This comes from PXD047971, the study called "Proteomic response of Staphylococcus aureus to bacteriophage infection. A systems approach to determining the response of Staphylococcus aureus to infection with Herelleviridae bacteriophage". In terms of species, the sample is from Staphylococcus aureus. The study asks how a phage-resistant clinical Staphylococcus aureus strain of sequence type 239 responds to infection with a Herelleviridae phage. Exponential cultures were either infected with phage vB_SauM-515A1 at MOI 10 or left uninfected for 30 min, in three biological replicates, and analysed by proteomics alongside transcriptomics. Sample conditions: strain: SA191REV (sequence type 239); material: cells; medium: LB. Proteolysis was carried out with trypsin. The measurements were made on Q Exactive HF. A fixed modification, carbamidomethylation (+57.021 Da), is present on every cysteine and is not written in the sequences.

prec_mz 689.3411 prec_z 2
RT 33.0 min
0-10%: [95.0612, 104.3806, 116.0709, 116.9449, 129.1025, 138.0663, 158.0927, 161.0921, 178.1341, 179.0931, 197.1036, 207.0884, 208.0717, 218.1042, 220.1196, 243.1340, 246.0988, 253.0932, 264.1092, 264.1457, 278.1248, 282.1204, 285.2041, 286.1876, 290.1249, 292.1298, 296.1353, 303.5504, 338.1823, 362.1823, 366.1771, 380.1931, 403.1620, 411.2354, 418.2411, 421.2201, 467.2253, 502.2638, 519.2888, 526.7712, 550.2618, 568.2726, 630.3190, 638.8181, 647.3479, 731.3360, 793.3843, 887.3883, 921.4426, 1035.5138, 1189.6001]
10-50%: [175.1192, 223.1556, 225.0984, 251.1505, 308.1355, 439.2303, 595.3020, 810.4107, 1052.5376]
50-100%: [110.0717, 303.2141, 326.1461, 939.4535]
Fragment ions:
ion	m/z
y1	175.1192
y2	303.2141
y3	418.2411
y4	519.2888
y5	647.3479
y6	810.4107
y7	939.4535
y8	1052.5376
y8^2	526.7712
y9	1189.6001
y9^2	595.3020
y10^2	638.8181
b3	326.1461
b4	439.2303
b5	568.2726
b6	731.3360
y1-NH3	158.0927
y2-H2O	285.2041
y2-NH3	286.1876
y4-NH3	502.2638
y5-NH3	630.3190
y6-NH3	793.3843
y7-H2O	921.4426
y8-NH3	1035.5138
b3-H2O	308.1355
b4-H2O	421.2201
b5-H2O	550.2618
a2	161.0921
a4	411.2354
internal-SH-CO	197.1036
internal-SH-H2O	207.0884
internal-HI-CO	223.1556
internal-SH	225.0984
internal-IE	243.1340
internal-HI	251.1505
internal-YQ	292.1298
internal-SHI	338.1823
internal-HIE-H2O	362.1823
internal-HIE	380.1931
internal-SHIE	467.2253
immonium H	110.0717
Rank 1: TSHIEYQTDKR
Match confidence: confident, 99%
Other possibilities: -
Formula: C58H92N18O21
Calculated mass: 1376.6684 Da
Mass error: -0.6 ppm
Explained intensity: 88%
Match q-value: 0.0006
Source protein: Elongation factor Tu (tuf, P64028)
Residues: 65-75
Peptide ends: one end was not made by the enzyme
Order not fixed by the main ion series: none